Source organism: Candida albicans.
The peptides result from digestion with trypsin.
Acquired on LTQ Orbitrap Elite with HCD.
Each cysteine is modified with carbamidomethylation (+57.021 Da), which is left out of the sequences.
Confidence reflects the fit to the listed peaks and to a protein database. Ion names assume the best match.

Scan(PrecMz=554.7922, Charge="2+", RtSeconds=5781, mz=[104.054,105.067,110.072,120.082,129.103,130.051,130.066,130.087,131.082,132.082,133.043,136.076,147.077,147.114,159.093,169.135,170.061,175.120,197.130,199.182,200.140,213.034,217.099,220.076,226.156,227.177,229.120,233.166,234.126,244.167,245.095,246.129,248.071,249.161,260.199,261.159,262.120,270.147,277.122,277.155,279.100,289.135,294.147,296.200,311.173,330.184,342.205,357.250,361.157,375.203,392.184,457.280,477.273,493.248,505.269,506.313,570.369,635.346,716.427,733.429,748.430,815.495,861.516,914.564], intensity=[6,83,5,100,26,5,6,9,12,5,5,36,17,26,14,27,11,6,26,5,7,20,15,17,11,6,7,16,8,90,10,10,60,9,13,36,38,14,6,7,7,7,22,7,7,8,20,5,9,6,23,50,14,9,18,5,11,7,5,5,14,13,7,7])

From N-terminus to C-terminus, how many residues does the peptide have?
The peptide is 9 residues long.

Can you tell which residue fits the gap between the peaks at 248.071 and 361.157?
The observed gap, 113.086, agrees with the residue mass of leucine or isoleucine (L/I), 113.084.

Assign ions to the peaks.
147.11: y1
244.17: y2
357.25: y3
635.35: y5
748.43: y6
861.52: y7
248.07: b2
361.16: b3
129.10: y1-H2O
130.09: y1-NH3
226.16: y2-H2O
220.08: a2
342.21: internal IID
392.18: internal IDY
505.27: internal IIDY
133.04: immonium C(cam)
136.08: immonium Y

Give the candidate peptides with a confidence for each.
SCIIDYIPK
Estimated probability: 0.99
Likely also present: FNLYIPVNK, 2+, precursor 554.32. Ions: y2 261.16, b2 262.12, b3 375.20, y4 457.28, y5 570.37, y6 733.43